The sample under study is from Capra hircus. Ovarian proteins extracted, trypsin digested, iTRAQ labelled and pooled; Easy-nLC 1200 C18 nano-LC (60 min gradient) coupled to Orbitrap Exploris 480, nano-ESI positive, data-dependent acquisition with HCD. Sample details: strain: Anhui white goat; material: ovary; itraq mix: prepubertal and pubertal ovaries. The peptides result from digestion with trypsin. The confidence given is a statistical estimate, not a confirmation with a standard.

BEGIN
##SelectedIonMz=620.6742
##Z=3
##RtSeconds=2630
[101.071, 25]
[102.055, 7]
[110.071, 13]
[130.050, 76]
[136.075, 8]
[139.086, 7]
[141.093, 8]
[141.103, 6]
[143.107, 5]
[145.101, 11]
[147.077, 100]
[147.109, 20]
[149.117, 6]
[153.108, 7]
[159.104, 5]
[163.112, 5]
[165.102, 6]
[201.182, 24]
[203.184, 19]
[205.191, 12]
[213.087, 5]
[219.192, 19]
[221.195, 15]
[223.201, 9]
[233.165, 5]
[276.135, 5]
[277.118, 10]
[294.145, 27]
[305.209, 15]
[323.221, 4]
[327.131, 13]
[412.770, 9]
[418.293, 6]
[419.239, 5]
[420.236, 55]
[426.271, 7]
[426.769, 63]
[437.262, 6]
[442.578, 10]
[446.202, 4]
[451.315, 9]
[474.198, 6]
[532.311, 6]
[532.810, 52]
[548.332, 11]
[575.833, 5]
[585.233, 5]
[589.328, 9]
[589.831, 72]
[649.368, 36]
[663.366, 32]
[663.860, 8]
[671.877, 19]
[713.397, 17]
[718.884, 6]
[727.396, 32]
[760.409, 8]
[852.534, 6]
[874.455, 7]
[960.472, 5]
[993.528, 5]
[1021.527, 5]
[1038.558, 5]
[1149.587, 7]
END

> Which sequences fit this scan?
(+304.21)-DK(+304.21)PDNFQLFQ - 99%

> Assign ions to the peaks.
101.07: Q immonium, 130.05: y1-17, 147.08: y1, 213.09: int. PD, 276.14: y2-18, 277.12: y2-17, 294.15: y2, 305.21: intact tag, 327.13: int. PDN, 420.24: b1, 426.77: b2(2+), 474.20: int. PDNF, 532.81: b4(2+), 589.83: b5(2+), 663.37: b6(2+), 718.88: b7-17(2+), 727.40: b7(2+), 852.53: b2

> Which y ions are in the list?
y1 and y2.

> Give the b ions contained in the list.
b1, b2, b4, b5, b6 and b7.

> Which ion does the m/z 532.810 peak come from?
m/z 532.810, ion b4(2+), the first 4 residues (DKPD), charge 2+.